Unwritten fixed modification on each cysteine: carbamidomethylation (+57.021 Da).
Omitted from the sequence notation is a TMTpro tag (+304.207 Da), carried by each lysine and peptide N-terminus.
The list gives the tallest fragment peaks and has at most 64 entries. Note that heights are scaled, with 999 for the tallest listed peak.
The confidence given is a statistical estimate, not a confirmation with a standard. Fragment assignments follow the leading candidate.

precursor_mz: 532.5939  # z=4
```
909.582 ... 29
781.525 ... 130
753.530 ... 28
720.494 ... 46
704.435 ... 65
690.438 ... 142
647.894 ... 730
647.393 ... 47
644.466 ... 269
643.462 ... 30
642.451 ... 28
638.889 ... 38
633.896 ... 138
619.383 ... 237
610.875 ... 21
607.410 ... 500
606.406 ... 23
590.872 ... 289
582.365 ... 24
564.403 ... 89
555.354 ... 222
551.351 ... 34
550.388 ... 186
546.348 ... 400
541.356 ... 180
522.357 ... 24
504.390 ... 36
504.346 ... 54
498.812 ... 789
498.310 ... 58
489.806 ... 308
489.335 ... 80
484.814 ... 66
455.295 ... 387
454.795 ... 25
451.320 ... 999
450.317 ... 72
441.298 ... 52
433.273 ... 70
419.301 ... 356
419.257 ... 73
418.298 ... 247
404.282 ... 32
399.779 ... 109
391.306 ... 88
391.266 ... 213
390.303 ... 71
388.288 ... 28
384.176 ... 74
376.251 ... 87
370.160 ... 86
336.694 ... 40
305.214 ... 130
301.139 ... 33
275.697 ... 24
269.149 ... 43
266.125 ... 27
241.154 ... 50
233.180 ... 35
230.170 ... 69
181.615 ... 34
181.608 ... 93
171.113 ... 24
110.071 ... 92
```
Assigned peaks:
- 451.320: y(1)
- 498.812: b(6)^2
- 647.894: b(10)^2
- 607.410: y(3)
- 546.348: b(7)-H2O^2
- 455.295: b(5)^2
- 489.806: b(6)-H2O^2
- 590.872: b(8)^2
- 644.466: b(3)
- 418.298: b(1)
- 619.383: b(9)^2
- 555.354: b(7)^2
- 391.266: b(4)^2
- 550.388: y(2)
- 781.525: b(4)
- 305.214: whole tag
- 110.071: H immonium
- 390.303: a(1)
- 704.435: b(11)^2
- 720.494: y(4)
- 638.889: b(10)-H2O^2
- 909.582: b(5)
- 753.530: a(4)
- 266.125: internal HQ
- 582.365: b(8)-NH3^2
- 275.697: y(2)^2
- 171.113: internal GI
- 610.875: b(9)-NH3^2
Candidates:
1. LLIHQSLAGGIIGVK 0.99
Molecular formula: C86[13C]14H173N21[15N]4O24; Cleavages seen: 13 of 14; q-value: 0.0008; Organism: Homo sapiens; Precursor neutral mass: 2126.346 Da

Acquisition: The sample was obtained from Homo sapiens. The study asks why Merkel cell carcinoma cells are sensitive to PRMT5 inhibition. Cells were treated with a PRMT5 inhibitor for 4, 8 or 12 days and profiled by multiplexed TMT proteomics, alongside CRISPR screening and transcriptome analysis of detained intron splicing. The sample was digested using trypsin. How were the spectra acquired? On Orbitrap Eclipse, using HCD.